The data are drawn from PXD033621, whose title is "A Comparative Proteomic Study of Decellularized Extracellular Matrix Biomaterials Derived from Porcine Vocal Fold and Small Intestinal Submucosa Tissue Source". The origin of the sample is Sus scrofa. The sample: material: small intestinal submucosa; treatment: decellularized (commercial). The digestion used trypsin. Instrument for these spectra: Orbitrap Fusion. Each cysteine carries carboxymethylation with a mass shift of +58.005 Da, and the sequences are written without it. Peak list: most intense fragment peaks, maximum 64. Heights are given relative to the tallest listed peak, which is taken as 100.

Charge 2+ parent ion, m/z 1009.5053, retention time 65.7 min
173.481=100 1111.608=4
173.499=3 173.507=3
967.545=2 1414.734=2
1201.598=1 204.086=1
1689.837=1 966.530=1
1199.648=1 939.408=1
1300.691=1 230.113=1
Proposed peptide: TGAVSSTDTSPLLNEVSSPR
Est. probability: 0.60
Peaks accounted for: {"y10": 1111.608, "y13": 1414.734, "y16": 1689.837, "b3": 230.113}